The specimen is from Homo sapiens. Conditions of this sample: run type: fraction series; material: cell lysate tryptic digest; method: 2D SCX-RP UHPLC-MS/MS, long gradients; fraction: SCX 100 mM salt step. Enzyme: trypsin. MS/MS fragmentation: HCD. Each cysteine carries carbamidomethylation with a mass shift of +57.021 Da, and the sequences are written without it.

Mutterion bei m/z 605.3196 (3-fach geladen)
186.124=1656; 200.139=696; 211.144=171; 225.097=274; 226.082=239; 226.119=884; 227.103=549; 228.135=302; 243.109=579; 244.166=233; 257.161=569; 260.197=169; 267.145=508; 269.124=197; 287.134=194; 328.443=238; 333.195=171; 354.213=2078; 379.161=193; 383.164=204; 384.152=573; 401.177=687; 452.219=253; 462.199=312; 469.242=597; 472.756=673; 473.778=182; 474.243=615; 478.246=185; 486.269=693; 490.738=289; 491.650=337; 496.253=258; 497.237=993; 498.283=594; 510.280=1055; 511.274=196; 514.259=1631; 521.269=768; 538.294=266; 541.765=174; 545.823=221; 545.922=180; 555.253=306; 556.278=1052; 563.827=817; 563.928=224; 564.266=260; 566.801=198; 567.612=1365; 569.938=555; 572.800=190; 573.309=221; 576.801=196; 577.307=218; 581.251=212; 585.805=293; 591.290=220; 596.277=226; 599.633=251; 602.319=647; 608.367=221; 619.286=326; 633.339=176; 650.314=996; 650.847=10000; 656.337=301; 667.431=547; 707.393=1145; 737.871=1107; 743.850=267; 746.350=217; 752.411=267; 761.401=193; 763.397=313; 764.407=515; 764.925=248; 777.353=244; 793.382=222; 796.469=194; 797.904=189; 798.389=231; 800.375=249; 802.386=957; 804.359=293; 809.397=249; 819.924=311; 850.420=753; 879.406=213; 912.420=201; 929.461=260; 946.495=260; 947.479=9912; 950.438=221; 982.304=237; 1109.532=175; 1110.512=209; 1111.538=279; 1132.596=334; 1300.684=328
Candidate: GTQNIPAGKPSLQ[Deamidated]TSSAR [almost certain, 99%]
Modifications: deamidation on Q13
Formula: C75H128N24O28
Monoisotopic mass: 1812.9330 Da
Precursor mass error: +2.2 ppm
Intensity explained: 64%
Species: Homo sapiens
Observed mass: 1812.937 Da
What each peak is:
186.124: int GK
200.139: int NI-CO
211.144: int IP
226.119: int PAG
228.135: int NI
243.109: int QN
257.161: int AGK
269.124: b3-H2O
287.134: b3
354.213: int PAGK
383.164: b4-H2O
384.152: b4-NH3
401.177: b4
474.243: y9 2+
486.269: a5
496.253: b5-H2O
497.237: b5-NH3
514.259: b5
521.269: y5
538.294: y10 2+
566.801: y11 2+
599.633: precursor-NH3 3+
602.319: y12 2+
650.314: y6
650.847: y13 2+
707.393: y14 2+
763.397: y7
764.407: y15 2+
819.924: y16-NH3 2+
850.420: y8
929.461: y9-H2O
946.495: b10-H2O
947.479: y9
1132.596: y11
1300.684: y13